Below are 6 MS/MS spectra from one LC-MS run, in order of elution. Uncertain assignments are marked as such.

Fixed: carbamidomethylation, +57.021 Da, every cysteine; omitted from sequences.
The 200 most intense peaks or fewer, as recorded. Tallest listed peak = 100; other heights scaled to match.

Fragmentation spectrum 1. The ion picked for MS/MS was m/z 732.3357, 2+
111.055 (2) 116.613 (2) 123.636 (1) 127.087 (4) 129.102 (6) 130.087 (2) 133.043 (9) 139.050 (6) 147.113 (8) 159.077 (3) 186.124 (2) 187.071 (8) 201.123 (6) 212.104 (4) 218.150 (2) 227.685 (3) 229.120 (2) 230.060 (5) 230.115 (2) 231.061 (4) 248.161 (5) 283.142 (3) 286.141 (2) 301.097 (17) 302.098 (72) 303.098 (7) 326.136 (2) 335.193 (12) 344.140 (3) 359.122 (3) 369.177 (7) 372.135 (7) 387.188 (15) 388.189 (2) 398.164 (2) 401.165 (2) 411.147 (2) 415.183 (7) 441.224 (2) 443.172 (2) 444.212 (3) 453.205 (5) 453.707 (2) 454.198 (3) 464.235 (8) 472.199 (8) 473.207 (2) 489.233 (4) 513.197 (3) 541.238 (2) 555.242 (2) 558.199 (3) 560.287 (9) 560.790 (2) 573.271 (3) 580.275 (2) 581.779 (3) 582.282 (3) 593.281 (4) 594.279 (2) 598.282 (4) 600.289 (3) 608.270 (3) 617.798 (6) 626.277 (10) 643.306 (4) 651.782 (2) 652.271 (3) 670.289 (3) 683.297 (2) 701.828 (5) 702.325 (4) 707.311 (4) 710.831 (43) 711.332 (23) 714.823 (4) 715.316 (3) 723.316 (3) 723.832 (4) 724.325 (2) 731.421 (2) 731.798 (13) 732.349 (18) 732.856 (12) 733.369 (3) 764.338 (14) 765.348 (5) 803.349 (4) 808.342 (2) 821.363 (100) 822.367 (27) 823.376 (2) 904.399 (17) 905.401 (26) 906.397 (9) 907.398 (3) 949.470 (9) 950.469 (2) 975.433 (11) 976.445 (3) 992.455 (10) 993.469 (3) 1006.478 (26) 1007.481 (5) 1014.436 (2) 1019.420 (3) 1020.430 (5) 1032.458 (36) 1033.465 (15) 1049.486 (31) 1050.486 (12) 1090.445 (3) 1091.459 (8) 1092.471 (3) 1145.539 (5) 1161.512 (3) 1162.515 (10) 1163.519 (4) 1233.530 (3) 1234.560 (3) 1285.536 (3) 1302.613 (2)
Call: ADDLGK[Carbamyl]GGNEESTK - highly likely, 90%
Ions assigned:
- y8+, 821.36
- b3+, 302.10
- y10-NH3+, 1032.46
- y10+, 1049.49
- y8+ M+1, 822.37
- a4+, 387.19
- y10-NH3+ M+1, 1033.47
- y7+, 764.34
- y10+ M+1, 1050.49
- y3+, 335.19
- y9-NH3+, 975.43
- y9+, 992.46
- b6-NH3+, 626.28
- y1+, 147.11
- b2+, 187.07
- y4+, 464.24
- b5+, 472.20
- b4+, 415.18
- b3+ M+1, 303.10
- internal DL-CO, 201.12
- y1-H2O+, 129.10
- y7+ M+1, 765.35
- y2+, 248.16
- y11-NH3+, 1145.54
- y5+, 593.28
- b6+, 643.31
- y8-H2O+, 803.35
- internal DD, 231.06
- a2+, 159.08
- a5+, 444.21
- y11-NH3++, 573.27
- b5-H2O+, 454.20
- y9-NH3+ M+1, 976.45
- internal DL, 229.12
- y5+ M+1, 594.28
- y8+ M+2, 823.38
- internal DDLG, 401.17
- b7-NH3+, 683.30
- a4+ M+1, 388.19
- b5+ M+1, 473.21
- internal DLG, 286.14
- y1-NH3+, 130.09

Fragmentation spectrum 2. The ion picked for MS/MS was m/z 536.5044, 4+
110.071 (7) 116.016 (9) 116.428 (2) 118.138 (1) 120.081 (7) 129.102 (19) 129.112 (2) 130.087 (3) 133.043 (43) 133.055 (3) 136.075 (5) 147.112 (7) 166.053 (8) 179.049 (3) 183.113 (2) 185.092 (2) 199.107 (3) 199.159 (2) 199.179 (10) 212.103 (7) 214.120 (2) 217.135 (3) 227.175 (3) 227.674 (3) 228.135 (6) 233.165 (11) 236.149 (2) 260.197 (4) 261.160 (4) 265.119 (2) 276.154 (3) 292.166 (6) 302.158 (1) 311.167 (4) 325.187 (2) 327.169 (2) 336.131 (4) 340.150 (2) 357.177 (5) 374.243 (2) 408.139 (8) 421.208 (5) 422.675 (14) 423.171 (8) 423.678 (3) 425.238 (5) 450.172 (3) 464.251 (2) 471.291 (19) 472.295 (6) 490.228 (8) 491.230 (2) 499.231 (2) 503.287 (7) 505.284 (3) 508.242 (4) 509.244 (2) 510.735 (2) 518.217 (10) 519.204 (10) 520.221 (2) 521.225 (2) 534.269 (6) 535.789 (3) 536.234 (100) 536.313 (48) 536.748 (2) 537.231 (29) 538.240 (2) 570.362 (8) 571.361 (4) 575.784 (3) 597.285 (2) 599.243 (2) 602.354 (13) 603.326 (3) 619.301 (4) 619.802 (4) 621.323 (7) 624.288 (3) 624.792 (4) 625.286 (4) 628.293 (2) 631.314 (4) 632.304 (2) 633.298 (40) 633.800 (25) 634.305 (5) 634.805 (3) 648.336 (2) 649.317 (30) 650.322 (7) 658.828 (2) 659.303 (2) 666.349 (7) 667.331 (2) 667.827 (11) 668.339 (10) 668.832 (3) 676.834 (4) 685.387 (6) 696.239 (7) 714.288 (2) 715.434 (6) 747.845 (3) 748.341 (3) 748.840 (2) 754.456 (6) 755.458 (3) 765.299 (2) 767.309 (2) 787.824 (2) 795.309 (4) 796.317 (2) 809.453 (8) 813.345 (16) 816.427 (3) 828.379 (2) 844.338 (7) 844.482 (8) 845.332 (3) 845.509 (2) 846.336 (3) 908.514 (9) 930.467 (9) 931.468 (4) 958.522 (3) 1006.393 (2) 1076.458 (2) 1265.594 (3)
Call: KYEDICPST[Dehydrated]HNMDVPNIK - more likely than not, 80%; or KYEDICPS[Dehydrated]THNMDVPNIK - less likely, 5%
Ions assigned, taking the likeliest candidate:
- imm. C(cam), 133.04
- b5+, 649.32
- y4+, 471.29
- y1-H2O+, 129.10
- y12++, 667.83
- b4-H2O+, 518.22
- b4-NH3+, 519.20
- y8+, 930.47
- y5+, 570.36
- internal YED, 408.14
- b5+ M+1, 650.32
- y1+, 147.11
- a5+, 621.32
- imm. H, 110.07
- b2+, 292.17
- y6+, 685.39
- y9++, 534.27
- y4+ M+1, 472.30
- b3+, 421.21
- imm. Y, 136.08
- y2+, 260.20
- y11++, 619.30
- y5+ M+1, 571.36
- b5-H2O+, 631.31
- y11++ M+1, 619.80
- y8+ M+1, 931.47
- y13++ M+1, 748.34
- y13++, 747.85
- y7+, 816.43
- y10++, 575.78
- y1-NH3+, 130.09
- y3+, 374.24
- y13++ M+2, 748.84
- internal YEDI, 521.23
- b9+, 1076.46
- y12-H2O++, 658.83
- y4++, 236.15
- internal PNI, 325.19

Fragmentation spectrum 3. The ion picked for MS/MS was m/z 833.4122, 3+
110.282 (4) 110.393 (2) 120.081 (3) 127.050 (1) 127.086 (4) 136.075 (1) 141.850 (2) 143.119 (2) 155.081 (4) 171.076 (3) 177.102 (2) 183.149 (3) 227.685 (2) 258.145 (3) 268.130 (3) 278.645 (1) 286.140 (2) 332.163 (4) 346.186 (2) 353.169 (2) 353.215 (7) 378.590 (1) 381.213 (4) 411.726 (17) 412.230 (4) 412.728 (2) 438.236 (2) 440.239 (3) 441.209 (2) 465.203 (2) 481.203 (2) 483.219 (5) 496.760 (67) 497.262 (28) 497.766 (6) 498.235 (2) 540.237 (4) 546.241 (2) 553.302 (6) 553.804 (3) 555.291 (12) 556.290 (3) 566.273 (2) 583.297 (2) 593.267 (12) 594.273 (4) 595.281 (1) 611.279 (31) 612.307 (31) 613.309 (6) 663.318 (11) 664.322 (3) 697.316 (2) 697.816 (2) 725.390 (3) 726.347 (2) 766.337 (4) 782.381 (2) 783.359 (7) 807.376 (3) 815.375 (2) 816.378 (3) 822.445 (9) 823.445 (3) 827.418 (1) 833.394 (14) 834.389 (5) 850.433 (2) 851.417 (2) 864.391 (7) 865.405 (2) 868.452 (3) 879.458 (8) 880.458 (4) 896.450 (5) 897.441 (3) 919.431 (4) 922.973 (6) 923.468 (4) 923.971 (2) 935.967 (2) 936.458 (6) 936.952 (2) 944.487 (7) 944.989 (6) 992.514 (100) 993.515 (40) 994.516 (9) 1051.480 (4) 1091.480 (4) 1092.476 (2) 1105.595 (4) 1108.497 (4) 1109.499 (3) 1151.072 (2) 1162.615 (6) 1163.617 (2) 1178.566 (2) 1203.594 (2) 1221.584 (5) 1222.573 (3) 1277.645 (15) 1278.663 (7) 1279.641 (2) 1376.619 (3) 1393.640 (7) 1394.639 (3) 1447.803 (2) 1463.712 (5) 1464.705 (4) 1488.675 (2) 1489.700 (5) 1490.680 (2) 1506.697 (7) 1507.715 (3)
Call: GPP[Oxidation]GP[Oxidation]VGP[Oxidation]SGKDGANGIP[Oxidation]GPIGPP[Oxidation]GP[Oxidation]R - less likely, 25%; or GPP[Oxidation]GP[Oxidation]VGP[Oxidation]SGKDGANGIP[Oxidation]GPIGP[Oxidation]P[Oxidation]GPR - less likely, 5%
Ions assigned, taking the likeliest candidate:
- y10+, 992.51
- y10++, 496.76
- y10+ M+1, 993.52
- y6+, 612.31
- y10++ M+1, 497.26
- y8++, 411.73
- y5+, 555.29
- y10+ M+2, 994.52
- y8+, 822.45
- y9+, 879.46
- b16+, 1393.64
- b17+, 1506.70
- y12+, 1162.62
- y10++ M+2, 497.77
- y11++, 553.30
- y6+ M+1, 613.31
- b17-NH3+, 1489.70
- y19++, 896.45
- y9+ M+1, 880.46
- b2+, 155.08
- a2+, 127.09
- y8++ M+1, 412.23
- internal IP[Oxidation]GP, 381.21
- y11+, 1105.60
- y8+ M+1, 823.45
- b16+ M+1, 1394.64
- b16-NH3+, 1376.62
- y7+, 725.39
- y5+ M+1, 556.29
- y9++, 440.24
- internal P[Oxidation]G, 171.08
- y11++ M+1, 553.80
- b3+, 268.13
- y12+ M+1, 1163.62
- internal P[Oxidation]GPIG, 438.24
- b16++, 697.32
- y4-NH3+, 441.21
- b16++ M+1, 697.82
- y8++ M+2, 412.73
- precursor-H2O+++, 827.42
- y2-NH3++, 136.08

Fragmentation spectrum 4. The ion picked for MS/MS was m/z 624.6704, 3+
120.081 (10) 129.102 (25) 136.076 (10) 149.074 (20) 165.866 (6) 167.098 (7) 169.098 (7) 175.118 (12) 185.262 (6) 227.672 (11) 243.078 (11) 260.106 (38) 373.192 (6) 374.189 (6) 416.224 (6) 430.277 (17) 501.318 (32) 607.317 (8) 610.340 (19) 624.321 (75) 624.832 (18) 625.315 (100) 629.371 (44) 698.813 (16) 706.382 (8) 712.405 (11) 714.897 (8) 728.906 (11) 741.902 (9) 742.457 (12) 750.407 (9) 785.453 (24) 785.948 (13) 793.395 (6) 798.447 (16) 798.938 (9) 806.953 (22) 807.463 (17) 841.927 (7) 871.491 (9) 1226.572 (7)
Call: MQLAK[Carbamyl]KEEELQAALAR - about even, 50%; or MQLAKK[Carbamyl]EEELQAALAR - about even, 40%
Ions assigned, taking the likeliest candidate:
- y6+, 629.37
- b2+, 260.11
- y5+, 501.32
- y14++, 806.95
- y4+, 430.28
- y14-NH3++, 798.45
- y1+, 175.12
- y7+, 742.46
- b2-NH3+, 243.08
- y13++, 750.41
- y8+, 871.49
- y13-NH3++, 741.90
- y12-NH3++, 706.38
- y12++, 714.90
- b3+, 373.19

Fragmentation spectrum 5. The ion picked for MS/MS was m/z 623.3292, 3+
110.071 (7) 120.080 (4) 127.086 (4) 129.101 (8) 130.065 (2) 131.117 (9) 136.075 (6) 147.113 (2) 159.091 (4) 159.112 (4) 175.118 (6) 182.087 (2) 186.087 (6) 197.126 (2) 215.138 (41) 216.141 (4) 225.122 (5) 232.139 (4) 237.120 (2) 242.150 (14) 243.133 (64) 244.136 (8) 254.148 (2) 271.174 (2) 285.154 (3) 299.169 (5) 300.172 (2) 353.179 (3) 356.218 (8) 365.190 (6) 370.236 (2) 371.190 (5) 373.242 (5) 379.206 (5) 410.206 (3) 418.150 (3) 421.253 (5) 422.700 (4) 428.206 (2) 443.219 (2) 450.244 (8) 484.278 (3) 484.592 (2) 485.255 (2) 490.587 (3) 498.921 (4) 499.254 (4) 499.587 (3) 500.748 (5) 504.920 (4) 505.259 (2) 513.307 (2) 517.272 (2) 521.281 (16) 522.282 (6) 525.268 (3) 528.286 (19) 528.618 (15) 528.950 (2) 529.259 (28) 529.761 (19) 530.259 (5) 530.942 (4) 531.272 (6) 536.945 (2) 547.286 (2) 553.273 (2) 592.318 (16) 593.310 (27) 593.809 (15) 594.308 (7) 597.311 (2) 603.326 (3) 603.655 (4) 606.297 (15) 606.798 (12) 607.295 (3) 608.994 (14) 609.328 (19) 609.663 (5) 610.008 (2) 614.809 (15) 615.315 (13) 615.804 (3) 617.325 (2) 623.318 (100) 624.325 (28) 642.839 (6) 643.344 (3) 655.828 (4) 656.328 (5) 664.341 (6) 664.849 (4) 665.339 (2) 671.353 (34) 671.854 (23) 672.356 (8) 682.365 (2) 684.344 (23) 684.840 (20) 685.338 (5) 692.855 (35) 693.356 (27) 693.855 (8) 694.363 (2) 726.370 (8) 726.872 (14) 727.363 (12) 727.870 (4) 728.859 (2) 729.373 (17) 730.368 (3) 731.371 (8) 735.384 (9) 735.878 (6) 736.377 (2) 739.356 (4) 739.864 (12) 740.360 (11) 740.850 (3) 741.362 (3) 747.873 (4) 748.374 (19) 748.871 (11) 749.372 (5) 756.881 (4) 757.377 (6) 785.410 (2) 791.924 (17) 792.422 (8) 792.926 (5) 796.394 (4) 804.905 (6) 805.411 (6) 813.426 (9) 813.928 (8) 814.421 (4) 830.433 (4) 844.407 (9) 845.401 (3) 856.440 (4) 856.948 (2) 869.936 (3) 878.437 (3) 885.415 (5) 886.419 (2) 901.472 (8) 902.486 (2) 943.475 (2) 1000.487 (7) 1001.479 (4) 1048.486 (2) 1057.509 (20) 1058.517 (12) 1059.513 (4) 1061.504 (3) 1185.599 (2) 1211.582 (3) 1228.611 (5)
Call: LELQGVK[Carbamyl]GGVDHAAAFGR - highly likely, 90%
Ions assigned:
- b2+, 243.13
- a2+, 215.14
- y14++, 692.86
- y11++, 529.26
- y14++ M+1, 693.36
- y14-NH3++, 684.34
- y11+, 1057.51
- y14-NH3++ M+1, 684.84
- y15-NH3++, 748.37
- y11++ M+1, 529.76
- y7+, 729.37
- y6+, 592.32
- y5+, 521.28
- y12++, 614.81
- y12-NH3++, 606.30
- internal LQ, 242.15
- y12++ M+1, 615.32
- y11+ M+1, 1058.52
- y12-NH3++ M+1, 606.80
- y15-NH3++ M+1, 748.87
- y8+, 844.41
- y16++, 813.43
- y4+, 450.24
- y16++ M+1, 813.93
- y14++ M+2, 693.86
- b3+, 356.22
- b2+ M+1, 244.14
- y10+, 1000.49
- imm. H, 110.07
- y16-NH3++ M+1, 805.41
- y5+ M+1, 522.28
- y7++, 365.19
- y16-NH3++, 804.91
- y15++ M+1, 757.38
- y13++, 664.34
- internal QG, 186.09
- y1+, 175.12
- y10++, 500.75
- b2-H2O+, 225.12
- internal LQG, 299.17
- y12+, 1228.61
- y11++ M+2, 530.26
- y13-NH3++ M+1, 656.33
- y15-NH3++ M+2, 749.37
- y3+, 379.21
- y14-NH3++ M+2, 685.34
- internal ELQ, 371.19
- y15-H2O++, 747.87
- y15++, 756.88
- y2+, 232.14
- imm. F, 120.08
- y13-NH3++, 655.83
- y11+ M+2, 1059.51
- y8++, 422.70
- a2+ M+1, 216.14
- y13++ M+1, 664.85
- y12-NH3+, 1211.58
- b4+, 484.28
- y12-NH3++ M+2, 607.30
- internal ELQ-H2O, 353.18
- internal QGV, 285.15
- y14++ M+3, 694.36
- precursor-H2O+++, 617.33
- internal VK[Carbamyl], 271.17
- y9+, 943.48
- internal LQG M+1, 300.17

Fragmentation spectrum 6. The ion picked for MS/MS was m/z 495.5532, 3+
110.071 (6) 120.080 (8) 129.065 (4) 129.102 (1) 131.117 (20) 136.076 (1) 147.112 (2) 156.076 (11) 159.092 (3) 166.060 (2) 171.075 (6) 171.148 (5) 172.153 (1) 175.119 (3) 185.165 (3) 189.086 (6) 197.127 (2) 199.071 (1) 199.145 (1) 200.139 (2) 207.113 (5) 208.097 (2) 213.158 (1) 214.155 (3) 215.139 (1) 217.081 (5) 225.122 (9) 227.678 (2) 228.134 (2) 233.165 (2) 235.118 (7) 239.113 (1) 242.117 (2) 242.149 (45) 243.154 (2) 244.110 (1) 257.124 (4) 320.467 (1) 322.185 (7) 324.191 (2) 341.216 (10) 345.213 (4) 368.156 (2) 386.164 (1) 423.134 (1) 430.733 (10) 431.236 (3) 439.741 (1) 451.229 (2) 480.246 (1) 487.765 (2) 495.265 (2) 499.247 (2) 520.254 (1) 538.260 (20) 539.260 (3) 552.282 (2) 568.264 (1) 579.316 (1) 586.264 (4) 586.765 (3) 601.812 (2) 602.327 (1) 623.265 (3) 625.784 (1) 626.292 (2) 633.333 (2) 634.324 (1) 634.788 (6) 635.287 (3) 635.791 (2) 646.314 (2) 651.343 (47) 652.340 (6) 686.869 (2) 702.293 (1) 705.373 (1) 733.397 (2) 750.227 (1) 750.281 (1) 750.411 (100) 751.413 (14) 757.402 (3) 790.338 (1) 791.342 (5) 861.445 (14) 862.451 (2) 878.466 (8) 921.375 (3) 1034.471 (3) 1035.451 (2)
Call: TDPHLCDFLETH - almost certain, 99%
Ions assigned:
- y1+, 156.08
- imm. F, 120.08
- y10++, 634.79
- imm. H, 110.07
- a2+, 189.09
- b2+, 217.08
- y9++, 586.26
- y2+, 257.12
- y2++, 129.07
- y7+, 921.38
- y10++ M+1, 635.29
- y9++ M+1, 586.77
- y5+, 646.31
- y3-H2O+, 368.16
- y10-H2O++ M+1, 626.29
- y4+, 499.25
- y10++ M+2, 635.79
- y3+, 386.16
- y2-H2O+, 239.11
- y10-H2O++, 625.78
- b2-H2O+, 199.07

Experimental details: The sample derives from Homo sapiens. The digesting enzyme was trypsin. These are HCD spectra acquired on Orbitrap Exploris 480.